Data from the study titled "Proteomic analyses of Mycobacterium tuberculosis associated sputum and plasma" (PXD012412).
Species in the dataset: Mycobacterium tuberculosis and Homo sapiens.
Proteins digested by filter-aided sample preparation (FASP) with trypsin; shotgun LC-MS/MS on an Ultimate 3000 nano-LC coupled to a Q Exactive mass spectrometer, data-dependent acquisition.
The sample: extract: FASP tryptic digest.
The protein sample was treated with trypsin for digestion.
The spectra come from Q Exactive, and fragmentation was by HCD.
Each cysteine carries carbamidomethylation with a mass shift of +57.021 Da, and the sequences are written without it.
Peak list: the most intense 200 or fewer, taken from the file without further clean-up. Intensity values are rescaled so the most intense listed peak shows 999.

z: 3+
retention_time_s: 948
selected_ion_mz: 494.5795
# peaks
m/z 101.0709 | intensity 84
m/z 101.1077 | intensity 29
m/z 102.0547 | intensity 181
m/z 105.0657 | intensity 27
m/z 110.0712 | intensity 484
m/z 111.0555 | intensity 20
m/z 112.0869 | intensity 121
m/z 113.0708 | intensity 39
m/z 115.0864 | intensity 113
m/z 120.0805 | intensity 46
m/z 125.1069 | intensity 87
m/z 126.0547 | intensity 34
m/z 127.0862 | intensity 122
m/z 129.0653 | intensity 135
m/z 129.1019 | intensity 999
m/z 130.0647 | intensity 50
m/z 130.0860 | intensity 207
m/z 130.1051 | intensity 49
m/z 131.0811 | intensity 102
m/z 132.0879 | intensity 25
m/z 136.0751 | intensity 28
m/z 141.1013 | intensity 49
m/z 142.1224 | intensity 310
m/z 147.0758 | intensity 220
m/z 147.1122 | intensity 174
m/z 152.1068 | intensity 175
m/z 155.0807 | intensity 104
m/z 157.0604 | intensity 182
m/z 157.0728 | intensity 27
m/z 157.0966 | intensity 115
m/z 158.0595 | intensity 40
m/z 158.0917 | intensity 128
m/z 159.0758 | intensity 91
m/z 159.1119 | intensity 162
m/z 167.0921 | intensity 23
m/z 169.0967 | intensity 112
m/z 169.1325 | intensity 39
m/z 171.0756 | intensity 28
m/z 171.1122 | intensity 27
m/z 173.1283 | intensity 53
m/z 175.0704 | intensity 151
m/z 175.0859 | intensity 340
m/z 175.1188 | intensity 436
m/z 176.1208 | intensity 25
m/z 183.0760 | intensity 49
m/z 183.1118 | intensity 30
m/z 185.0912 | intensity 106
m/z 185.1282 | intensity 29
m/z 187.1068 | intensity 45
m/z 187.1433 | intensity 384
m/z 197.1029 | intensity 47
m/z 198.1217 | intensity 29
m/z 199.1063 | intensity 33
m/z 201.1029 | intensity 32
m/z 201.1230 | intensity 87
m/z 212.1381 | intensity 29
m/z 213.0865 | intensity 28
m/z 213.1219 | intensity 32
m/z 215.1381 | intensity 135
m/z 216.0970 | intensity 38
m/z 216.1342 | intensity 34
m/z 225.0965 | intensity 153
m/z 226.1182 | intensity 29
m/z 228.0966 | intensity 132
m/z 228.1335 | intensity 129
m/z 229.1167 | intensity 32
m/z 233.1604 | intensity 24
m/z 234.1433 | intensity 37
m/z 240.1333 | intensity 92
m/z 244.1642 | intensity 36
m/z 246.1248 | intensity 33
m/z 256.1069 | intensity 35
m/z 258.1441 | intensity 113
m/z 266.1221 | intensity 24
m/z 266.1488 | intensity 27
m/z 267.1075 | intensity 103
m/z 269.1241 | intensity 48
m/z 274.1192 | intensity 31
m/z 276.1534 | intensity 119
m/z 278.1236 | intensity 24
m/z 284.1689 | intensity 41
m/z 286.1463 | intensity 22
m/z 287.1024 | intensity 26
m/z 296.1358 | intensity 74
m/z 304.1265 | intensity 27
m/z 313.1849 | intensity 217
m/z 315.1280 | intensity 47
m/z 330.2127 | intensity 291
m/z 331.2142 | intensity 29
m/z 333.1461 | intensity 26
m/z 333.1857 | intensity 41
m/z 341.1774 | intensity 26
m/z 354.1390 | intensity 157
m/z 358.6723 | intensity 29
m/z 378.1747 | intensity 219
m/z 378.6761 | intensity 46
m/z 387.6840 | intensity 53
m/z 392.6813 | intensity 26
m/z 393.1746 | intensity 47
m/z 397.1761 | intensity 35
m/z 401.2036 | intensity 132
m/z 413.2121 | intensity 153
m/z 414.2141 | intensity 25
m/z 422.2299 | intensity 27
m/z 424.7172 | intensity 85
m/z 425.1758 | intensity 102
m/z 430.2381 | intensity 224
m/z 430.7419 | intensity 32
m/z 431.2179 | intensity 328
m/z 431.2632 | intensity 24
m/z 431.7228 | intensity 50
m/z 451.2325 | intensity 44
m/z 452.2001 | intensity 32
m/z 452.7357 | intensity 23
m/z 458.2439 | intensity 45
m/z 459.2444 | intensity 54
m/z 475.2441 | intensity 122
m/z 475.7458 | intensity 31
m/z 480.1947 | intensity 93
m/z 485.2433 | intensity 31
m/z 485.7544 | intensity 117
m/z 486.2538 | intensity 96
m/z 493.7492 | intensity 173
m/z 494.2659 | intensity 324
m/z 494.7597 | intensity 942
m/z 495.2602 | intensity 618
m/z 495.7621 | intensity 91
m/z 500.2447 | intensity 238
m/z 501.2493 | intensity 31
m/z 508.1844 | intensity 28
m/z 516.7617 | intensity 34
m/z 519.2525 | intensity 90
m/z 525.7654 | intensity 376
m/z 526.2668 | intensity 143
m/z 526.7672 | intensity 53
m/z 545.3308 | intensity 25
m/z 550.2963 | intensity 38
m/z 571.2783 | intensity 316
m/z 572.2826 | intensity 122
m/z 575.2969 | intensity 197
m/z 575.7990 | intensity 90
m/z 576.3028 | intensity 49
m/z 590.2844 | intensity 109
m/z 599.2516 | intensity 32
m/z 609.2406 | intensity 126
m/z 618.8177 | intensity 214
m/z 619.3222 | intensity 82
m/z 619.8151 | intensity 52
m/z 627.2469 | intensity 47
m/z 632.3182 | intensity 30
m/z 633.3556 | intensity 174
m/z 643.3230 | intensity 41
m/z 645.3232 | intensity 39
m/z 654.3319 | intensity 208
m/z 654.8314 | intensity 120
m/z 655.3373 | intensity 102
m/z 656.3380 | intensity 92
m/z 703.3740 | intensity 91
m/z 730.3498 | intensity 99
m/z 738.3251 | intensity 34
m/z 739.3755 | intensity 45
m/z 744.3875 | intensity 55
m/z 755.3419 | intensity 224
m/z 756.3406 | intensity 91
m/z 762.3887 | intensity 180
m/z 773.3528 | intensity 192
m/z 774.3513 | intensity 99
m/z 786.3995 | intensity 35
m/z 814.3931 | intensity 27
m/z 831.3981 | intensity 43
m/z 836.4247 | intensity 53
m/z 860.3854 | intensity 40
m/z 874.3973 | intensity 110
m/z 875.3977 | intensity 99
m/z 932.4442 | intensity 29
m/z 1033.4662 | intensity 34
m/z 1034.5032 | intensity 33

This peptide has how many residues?
Number of residues: 15.

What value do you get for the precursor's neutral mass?
M = (m/z − 1.00728) × 3 = 1480.717 Da.

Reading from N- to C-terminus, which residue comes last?
Arginine, symbol R.

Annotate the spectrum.
y1 +R: 175.1188
y8²⁺: 424.7172
y9²⁺ +T: 475.2441
y10²⁺ +T: 525.7654
y11²⁺ +V: 575.2969
y12²⁺ +S: 618.8177
y13²⁺ +A: 654.3319
b2 +SS: 175.0704
y1-NH3: 158.0917
y4-NH3: 458.2439
y6-NH3: 643.3230
y7-NH3: 730.3498
y8-NH3: 831.3981
y9-NH3: 932.4442
y10-H2O²⁺: 516.7617
y13-H2O²⁺: 645.3232
b2-H2O: 157.0604
b3-H2O: 228.0966
b4-H2O: 315.1280
a2: 147.0758
internal-ASG: 216.0970
internal-ASV-H2O: 240.1333
internal-ASV: 258.1441
R-NH3 immonium: 112.0869
y1 M+1: 176.1208
y9²⁺ M+1: 475.7458
y10²⁺ M+1: 526.2668
y10²⁺ M+2: 526.7672
y11²⁺ M+1: 575.7990
y11²⁺ M+2: 576.3028
y12²⁺ M+1: 619.3222
y13²⁺ M+1: 654.8314
y13²⁺ M+2: 655.3373

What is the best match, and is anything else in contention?
SSASVTTTSNASGRR - firm

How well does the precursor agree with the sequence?
theoretical_mz=494.5816; error=-4.3 ppm.